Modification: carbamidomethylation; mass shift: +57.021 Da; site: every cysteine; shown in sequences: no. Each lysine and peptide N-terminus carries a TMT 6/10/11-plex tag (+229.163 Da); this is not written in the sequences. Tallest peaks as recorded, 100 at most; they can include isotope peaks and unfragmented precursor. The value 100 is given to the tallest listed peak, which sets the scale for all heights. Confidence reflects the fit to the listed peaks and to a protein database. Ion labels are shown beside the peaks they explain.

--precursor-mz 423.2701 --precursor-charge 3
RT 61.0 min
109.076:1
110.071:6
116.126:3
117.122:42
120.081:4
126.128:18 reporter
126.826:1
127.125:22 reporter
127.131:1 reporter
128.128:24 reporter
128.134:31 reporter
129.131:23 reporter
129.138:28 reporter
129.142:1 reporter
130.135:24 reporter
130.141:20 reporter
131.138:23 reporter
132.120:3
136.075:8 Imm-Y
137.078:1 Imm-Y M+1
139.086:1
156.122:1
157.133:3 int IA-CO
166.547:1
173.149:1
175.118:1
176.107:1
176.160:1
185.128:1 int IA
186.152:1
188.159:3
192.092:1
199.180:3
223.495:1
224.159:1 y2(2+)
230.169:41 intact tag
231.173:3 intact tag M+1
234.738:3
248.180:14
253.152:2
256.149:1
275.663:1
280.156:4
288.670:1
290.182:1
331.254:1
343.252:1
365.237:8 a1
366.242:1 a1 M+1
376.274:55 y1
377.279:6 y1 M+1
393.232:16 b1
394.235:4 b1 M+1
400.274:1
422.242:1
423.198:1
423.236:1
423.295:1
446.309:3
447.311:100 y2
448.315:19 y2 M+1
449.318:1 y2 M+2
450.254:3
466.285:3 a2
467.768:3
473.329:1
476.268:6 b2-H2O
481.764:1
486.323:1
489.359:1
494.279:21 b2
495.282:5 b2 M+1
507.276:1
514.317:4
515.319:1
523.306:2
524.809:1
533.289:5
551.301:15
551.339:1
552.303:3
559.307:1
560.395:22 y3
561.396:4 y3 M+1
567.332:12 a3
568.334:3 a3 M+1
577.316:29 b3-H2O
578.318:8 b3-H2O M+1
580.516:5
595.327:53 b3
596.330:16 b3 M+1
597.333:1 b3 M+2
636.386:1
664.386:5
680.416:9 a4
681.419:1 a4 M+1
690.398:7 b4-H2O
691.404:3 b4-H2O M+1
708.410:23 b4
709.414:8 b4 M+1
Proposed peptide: YTTLIAK
Estimated confidence: 98%
Mods: only the fixed ones | Mass error: -5.4 ppm | Explained intensity: 81% | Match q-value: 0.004 | Protein match: Testin (Tes, P47226) | Residues: 77-83 | Organism: Mus musculus | Measured neutral mass: 1266.788 Da | Stretches of unproven order: none

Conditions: organism=Mus musculus. Recorded for this sample: material: CD4+ T cell blasts; extract: streptavidin affinity purification; mixed: p110δ-AviTag vs control pull-down, unstimulated vs TCR-stimulated. The enzyme used for digestion was trypsin. Mass spectrometer: Q Exactive Plus. Fragmentation method: HCD.